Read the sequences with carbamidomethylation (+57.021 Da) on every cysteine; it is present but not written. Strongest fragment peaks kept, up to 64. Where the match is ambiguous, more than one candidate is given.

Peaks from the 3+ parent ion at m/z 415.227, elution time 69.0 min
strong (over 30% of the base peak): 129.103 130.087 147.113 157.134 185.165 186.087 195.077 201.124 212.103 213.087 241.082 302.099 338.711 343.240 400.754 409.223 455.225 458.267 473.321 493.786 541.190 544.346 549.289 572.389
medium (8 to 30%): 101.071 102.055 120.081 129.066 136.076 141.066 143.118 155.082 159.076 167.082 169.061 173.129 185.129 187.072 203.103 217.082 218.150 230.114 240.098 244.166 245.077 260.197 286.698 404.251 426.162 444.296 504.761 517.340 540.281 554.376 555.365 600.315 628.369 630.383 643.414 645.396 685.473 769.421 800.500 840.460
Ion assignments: y1 at 147.113; y2 at 218.150; y4 at 473.321; y5 at 572.389; y5 2+ at 286.698; y6 at 685.473; y6 2+ at 343.240; y7 at 800.500; y7 2+ at 400.754; y8 2+ at 458.267; y9 2+ at 493.786; b10 2+ at 549.289; y1-H2O at 129.103; y1-NH3 at 130.087; y2-NH3 at 201.124; y5-NH3 at 555.365; b2-H2O at 240.098; b2-NH3 at 241.082; b4-H2O at 426.162; b5-H2O at 541.190; b8-H2O 2+ at 455.225; b9-H2O 2+ at 504.761; b10-H2O 2+ at 540.281; a1 at 101.071; a2 at 230.114; precursor-H2O 3+ at 409.223; int AD-CO at 159.076; int AD at 187.072; int ADD at 302.099; imm. E at 102.055
Sequence: QEADDIVRVAK (99%)
Modified residues: none
Molecular formula: C52H90N16O19
Matched intensity: 60%
Bonds covered: 8 of 10
Source protein: Laminin subunit gamma-1 (LAMC1, P11047)
Residues: 1192-1202
Precursor neutral mass: 1242.659 Da

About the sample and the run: Material from Homo sapiens was analysed. The sample: material: colorectal tissue, microdissected cells (FFPE); clinical group: adenoma. Enzyme: trypsin. The peptide ions were fragmented by HCD.